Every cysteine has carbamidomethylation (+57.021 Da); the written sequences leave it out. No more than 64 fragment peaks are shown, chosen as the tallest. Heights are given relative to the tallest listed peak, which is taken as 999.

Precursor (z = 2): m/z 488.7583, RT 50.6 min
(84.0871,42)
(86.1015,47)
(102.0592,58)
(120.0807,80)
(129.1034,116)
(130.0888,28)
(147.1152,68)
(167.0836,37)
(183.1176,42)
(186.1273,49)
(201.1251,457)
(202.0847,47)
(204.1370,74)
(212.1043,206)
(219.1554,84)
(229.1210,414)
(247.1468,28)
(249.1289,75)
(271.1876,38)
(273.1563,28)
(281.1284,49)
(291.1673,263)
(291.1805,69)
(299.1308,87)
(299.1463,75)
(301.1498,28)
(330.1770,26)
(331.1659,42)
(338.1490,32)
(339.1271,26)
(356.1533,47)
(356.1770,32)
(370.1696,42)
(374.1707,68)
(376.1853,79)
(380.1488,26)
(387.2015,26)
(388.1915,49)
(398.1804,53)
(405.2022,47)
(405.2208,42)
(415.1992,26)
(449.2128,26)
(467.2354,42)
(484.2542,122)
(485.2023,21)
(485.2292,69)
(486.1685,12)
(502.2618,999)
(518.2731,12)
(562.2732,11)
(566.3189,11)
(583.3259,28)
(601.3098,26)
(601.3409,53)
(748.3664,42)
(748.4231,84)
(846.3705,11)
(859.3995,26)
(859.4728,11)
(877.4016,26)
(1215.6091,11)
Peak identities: 120.0807 F immonium; 129.1034 y1-H2O; 130.0888 y1-NH3; 147.1152 y1; 201.1251 a2; 202.0847 NS internal; 204.1370 y2; 212.1043 PN internal; 229.1210 b2; 247.1468 FV internal; 273.1563 y3-H2O; 291.1673 y3; 376.1853 b3; 387.2015 y4-H2O; 388.1915 y4-NH3; 405.2022 y4; 484.2542 y5-H2O; 485.2292 y5-NH3; 502.2618 y5; 583.3259 y6-H2O; 601.3409 y6
Best hit: VEFVPNSGK (near certain, 99%)
Precursor mass error: -0.5 ppm
Bond coverage: 7 of 8
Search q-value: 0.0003

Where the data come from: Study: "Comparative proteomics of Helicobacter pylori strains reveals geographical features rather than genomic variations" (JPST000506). The sample: organism: Helicobacter pylori. The digest was prepared with trypsin.